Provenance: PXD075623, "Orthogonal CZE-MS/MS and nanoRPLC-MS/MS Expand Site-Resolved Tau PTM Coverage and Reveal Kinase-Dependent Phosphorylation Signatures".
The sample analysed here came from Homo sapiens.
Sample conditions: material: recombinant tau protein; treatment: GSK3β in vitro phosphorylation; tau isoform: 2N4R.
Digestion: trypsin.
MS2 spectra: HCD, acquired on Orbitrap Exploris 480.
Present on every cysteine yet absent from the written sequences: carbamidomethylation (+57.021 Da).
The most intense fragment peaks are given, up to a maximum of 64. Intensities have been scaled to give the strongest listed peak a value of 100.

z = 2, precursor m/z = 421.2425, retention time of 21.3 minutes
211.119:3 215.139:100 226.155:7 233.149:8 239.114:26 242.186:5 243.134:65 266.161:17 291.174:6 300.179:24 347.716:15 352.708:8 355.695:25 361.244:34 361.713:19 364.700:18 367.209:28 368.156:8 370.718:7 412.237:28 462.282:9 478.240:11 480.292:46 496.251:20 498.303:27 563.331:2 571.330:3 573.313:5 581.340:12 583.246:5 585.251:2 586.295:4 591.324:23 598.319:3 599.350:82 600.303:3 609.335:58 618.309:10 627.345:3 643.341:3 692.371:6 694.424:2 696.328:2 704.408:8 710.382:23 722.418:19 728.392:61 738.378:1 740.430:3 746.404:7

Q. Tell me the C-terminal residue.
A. T, that is, threonine.

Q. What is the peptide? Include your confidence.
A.
- IETHKLT, 99%

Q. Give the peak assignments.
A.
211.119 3 internal TH-28
215.139 100 a2
226.155 7 unassigned
233.149 8 y2
239.114 26 internal TH
242.186 5 internal KL
243.134 65 b2
266.161 17 internal HK
291.174 6 y5-18^2
300.179 24 y5^2
347.716 15 unassigned
352.708 8 b6-18^2
355.695 25 y6-18^2
361.244 34 y3
361.713 19 b6^2
364.700 18 y6^2
367.209 28 internal THK
368.156 8 internal ETH
370.718 7 unassigned
412.237 28 p-18^2
462.282 9 unassigned
478.240 11 unassigned
480.292 46 y4-18
496.251 20 internal ETHK
498.303 27 y4
563.331 2 unassigned
571.330 3 unassigned
573.313 5 unassigned
581.340 12 y5-18
583.246 5 unassigned
585.251 2 unassigned
586.295 4 unassigned
591.324 23 b5-18
598.319 3 unassigned
599.350 82 y5
600.303 3 unassigned
609.335 58 b5
618.309 10 unassigned
627.345 3 unassigned
643.341 3 unassigned
692.371 6 unassigned
694.424 2 a6
696.328 2 unassigned
704.408 8 b6-18
710.382 23 y6-18
722.418 19 b6
728.392 61 y6
738.378 1 unassigned
740.430 3 unassigned
746.404 7 unassigned

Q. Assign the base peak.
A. m/z 215.139, ion a2, the first 2 residues (IE), charge 1+, minus CO.

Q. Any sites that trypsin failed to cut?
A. The sequence shows 1: after K5.

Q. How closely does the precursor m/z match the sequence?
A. Error -0.1 ppm vs. calculated m/z 421.2425.